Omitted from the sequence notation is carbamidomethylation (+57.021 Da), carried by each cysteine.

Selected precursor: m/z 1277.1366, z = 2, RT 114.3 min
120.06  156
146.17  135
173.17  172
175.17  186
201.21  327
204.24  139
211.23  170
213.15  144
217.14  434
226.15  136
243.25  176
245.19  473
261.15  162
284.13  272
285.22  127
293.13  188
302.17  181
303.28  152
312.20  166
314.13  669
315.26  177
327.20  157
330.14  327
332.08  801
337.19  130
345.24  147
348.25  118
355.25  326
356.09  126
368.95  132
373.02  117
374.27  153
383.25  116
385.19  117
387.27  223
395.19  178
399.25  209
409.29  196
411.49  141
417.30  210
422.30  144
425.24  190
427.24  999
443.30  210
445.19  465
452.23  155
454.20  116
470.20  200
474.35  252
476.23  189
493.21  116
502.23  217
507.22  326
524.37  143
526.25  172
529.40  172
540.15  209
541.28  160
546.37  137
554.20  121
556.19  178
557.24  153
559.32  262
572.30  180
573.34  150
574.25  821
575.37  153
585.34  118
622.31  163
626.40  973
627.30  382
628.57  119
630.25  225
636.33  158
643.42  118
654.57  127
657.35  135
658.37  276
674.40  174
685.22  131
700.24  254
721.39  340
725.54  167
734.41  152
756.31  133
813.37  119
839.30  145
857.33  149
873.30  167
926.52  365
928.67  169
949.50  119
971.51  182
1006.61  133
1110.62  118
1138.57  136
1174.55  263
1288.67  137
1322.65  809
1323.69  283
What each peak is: y1 (175.17), y3 (409.29), y4 (572.30), y5 (700.24), y6 (813.37), y7 (926.52), y9 (1138.57), y11 (1322.65), b2 (245.19), b3 (332.08), b4 (445.19), b5 (574.25), b8 (857.33), y4-H2O (554.20), b3-H2O (314.13), b4-H2O (427.24), b5-H2O (556.19), b8-H2O (839.30), a2 (217.14), a4 (417.30), F immonium (120.06), b5 13C (575.37), y11 13C (1323.69)
Assignment: [Delta:H(2)C(2)]-AFSLEPDAAFGVPSPDLIQYFSR
Assignment confidence: fairly high
Other possibilities: n/a
Monoisotopic mass: 2552.2587 Da
Precursor error: -0.0 ppm
Intensity explained: 37%
Cleavages seen: 13 of 22
Measured neutral mass: 2552.259 Da
Order not fixed by the main ion series: A1-F2, P6-A8, A9-V12, P13-S14, P15-D16, F21-S22

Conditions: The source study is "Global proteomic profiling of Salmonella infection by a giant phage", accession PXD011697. The study asks whether mass spectrometry can characterise the proteome of the giant Salmonella phage SPN3US during liquid infection of Salmonella Typhimurium. Cultures were infected with phage or mock-infected with buffer and sampled at several time points after infection. Whole-cell proteins were separated by SDS-PAGE and each lane was cut into slices for LC-MS/MS. Sample details: organism: Salmonella enterica serovar Typhimurium; material: cells; medium: M9CA medium with glucose. Protein cleavage by trypsin. MS instrument: Orbitrap Fusion Lumos. Expect fragment mass errors of up to 0.5 m/z.